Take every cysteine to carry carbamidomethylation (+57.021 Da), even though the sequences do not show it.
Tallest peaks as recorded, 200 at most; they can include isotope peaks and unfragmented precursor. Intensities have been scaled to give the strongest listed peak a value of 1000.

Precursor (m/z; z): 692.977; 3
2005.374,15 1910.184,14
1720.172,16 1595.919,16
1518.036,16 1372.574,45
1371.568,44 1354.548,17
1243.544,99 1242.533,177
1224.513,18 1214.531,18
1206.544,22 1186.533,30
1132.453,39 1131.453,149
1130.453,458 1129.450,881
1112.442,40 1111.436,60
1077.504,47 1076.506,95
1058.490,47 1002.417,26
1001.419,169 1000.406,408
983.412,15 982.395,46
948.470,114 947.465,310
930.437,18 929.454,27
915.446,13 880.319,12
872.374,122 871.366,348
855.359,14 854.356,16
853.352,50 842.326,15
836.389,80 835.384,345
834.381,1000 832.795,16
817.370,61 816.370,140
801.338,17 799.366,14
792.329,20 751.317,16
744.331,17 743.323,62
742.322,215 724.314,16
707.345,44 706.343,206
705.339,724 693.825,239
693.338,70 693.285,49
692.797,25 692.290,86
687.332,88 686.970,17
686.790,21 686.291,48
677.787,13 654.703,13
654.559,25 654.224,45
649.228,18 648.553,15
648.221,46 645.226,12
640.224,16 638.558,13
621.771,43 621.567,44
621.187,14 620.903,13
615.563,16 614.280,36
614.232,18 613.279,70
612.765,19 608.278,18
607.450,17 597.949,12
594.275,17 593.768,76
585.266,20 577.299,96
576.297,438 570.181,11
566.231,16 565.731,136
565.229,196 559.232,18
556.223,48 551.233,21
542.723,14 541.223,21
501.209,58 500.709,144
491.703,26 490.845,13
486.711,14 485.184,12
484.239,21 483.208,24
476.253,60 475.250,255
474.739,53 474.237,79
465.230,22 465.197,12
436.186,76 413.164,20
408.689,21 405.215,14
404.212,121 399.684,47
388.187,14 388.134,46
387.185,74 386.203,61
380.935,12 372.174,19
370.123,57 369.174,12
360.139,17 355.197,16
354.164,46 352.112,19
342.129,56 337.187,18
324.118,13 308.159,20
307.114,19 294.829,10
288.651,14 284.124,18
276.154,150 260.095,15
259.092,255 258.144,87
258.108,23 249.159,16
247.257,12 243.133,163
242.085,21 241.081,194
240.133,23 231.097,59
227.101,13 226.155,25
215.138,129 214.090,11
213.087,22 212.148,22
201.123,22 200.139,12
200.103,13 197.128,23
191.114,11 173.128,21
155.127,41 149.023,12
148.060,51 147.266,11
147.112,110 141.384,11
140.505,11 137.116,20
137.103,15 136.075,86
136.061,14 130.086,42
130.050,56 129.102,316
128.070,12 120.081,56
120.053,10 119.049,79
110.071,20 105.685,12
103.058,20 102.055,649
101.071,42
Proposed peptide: KPEEEEEEELEETAQEK at M+1
Match probability: 0.90
Modifications: none
Molecular formula: C85H134N20O40
Explained intensity: 83%
Bonds covered: 15 of 16
From protein: U3 small nucleolar RNA-interacting protein 2 (RRP9, O43818)
Precursor neutral mass: 2075.909 Da (M+1 peak)
Fragment ions:
  147.11 y1
  276.15 y2
  404.21 y3
  475.25 y4
  576.30 y5
  288.65 y5^2
  705.34 y6
  834.38 y7
  947.47 y8
  474.24 y8^2
  1076.51 y9
  226.16 b2
  355.20 b3
  484.24 b4
  613.28 b5
  742.32 b6
  871.37 b7
  436.19 b7^2
  1000.41 b8
  500.71 b8^2
  1129.45 b9
  565.23 b9^2
  1242.53 b10
  621.77 b10^2
  1371.57 b11
  686.29 b11^2
  801.34 b13^2
  129.10 y1-18
  130.09 y1-17
  258.14 y2-18
  386.20 y3-18
  387.19 y3-17
  687.33 y6-18
  816.37 y7-18
  408.69 y7-18^2
  929.45 y8-18
  930.44 y8-17
  465.23 y8-18^2
  1058.49 y9-18
  337.19 b3-18
  724.31 b6-18
  853.35 b7-18
  982.40 b8-18
  491.70 b8-18^2
  1111.44 b9-18
  556.22 b9-18^2
  1224.51 b10-18
  612.77 b10-18^2
  1354.55 b11-17
  792.33 b13-18^2
  1214.53 a10
  686.97 prec-17^3
  200.10 AQ internal
  213.09 ET-18 internal
  215.14 EL-28 internal
  227.10 PE internal
  231.10 ET internal
  241.08 EE-18 internal
  243.13 EL internal
  258.11 QE internal
  259.09 EE internal
  342.13 EET-18 internal
  354.16 EEL-18 internal
  360.14 EET internal
  370.12 EEE-18 internal
  372.17 EEL internal
  388.13 EEE internal
  485.18 PEEE internal
  614.23 PEEEE internal
  101.07 imm. Q
  102.06 imm. E
  103.06 imm. E 13C
  242.09 EE-18 internal 13C
  260.10 EE internal 13C
  388.19 y3-17 13C
  405.22 y3 13C
  474.74 y8^2 13C
  476.25 y4 13C
  501.21 b8^2 13C
  565.73 b9^2 13C
  566.23 b9^2 13C2
  577.30 y5 13C
  614.28 b5 13C
  686.79 b11^2 13C
  706.34 y6 13C
  707.35 y6 13C2
  743.32 b6 13C
  744.33 b6 13C2
  817.37 y7-18 13C
  835.38 y7 13C
  836.39 y7 13C2
  854.36 b7-18 13C
  855.36 b7-18 13C2
  872.37 b7 13C
  948.47 y8 13C
  1077.50 y9 13C
  1112.44 b9-18 13C
  1130.45 b9 13C
  1131.45 b9 13C2
  1132.45 b9 13C3
  1243.54 b10 13C
  1372.57 b11 13C

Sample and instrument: This one is from Homo sapiens. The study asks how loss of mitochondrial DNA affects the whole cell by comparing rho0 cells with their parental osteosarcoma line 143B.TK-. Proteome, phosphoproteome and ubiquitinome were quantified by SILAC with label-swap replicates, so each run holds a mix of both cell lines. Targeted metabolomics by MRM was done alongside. Conditions of this sample: material: cells; strain: 143B.TK- and its rho0 derivative (mixed); method: SILAC labelling, Q Exactive; silac mix: rho0 cells versus parental 143B.TK- cells; fraction: pH 4. Digestion: trypsin. Note that fragmentation was by HCD.